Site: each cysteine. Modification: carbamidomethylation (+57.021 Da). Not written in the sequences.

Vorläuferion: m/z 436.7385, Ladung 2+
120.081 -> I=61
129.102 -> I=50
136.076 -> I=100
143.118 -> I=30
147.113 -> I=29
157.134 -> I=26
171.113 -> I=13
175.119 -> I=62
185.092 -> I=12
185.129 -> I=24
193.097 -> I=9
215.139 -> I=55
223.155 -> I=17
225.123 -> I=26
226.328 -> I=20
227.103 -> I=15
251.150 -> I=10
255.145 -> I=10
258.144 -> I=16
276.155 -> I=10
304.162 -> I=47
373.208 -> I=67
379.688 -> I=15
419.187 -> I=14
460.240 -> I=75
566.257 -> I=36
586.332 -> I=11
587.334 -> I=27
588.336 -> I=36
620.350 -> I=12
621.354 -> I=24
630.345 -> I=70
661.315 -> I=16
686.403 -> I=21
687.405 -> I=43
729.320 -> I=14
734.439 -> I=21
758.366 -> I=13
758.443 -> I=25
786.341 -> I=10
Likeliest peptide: ELGLSPEK
ID confidence: confident
PTMs: none; Molecular formula: C38H65N9O14; Calculated monoisotopic mass: 871.4651 Da; Precursor error: -3.0 ppm; Explained intensity: 33%; Cleavages seen: 5 of 7; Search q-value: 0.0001; Order not fixed by the main ion series: E1-L2, G3-L4
Fragment assignments: 460.240 y4; 630.345 y6; 373.208 y3; 215.139 a2; 129.102 y1-H2O; 147.113 y1; 225.123 b2-H2O; 258.144 y2-H2O; 276.155 y2

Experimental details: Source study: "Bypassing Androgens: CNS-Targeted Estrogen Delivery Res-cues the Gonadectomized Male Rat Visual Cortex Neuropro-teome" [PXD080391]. Species sampled: Rattus norvegicus. Sample details: strain: Brown Norway; material: visual cortex. Digestion of the proteins employed trypsin. Run on Orbitrap Exploris 480.